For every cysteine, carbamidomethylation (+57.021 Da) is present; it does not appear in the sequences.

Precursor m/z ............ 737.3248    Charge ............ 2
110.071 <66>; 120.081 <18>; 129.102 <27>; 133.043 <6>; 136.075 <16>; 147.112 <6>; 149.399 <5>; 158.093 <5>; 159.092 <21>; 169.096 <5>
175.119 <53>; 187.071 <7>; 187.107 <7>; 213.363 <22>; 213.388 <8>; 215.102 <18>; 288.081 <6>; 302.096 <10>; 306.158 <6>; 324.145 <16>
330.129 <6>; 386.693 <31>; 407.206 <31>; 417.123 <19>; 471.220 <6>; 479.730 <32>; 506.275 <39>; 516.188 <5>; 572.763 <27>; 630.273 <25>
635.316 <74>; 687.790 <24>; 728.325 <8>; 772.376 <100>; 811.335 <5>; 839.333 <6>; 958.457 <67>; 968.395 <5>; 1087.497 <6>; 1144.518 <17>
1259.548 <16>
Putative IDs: {"VDDGEWHEVTMR": "high"}
Precursor mass error: -0.3 ppm
Matched intensity: 86%
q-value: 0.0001
Measured neutral mass: 1472.635 Da
What each peak is: 110.071: H immonium | 158.093: y1-NH3 | 159.092: W immonium | 175.119: y1 | 187.071: GE internal | 187.107: a2 | 215.102: b2 | 288.081: DDG internal | 302.096: DGE internal | 306.158: y2 | 324.145: WH internal | 330.129: b3 | 386.693: y6^2 | 407.206: y3 | 417.123: DDGE internal | 471.220: y7-NH3^2 | 479.730: y7^2 | 506.275: y4 | 516.188: b5 | 572.763: y9^2 | 630.273: y10^2 | 635.316: y5 | 687.790: y11^2 | 728.325: prec-H2O^2 | 772.376: y6 | 811.335: a7 | 839.333: b7 | 958.457: y7 | 1087.497: y8 | 1144.518: y9 | 1259.548: y10

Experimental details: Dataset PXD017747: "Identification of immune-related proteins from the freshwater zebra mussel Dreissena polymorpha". This one is from Dreissena polymorpha. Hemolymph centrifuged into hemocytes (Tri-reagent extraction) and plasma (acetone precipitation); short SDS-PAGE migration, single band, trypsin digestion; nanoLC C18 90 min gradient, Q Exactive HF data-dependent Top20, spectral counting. Digestion was done with trypsin. The instrument in this experiment was Q Exactive HF.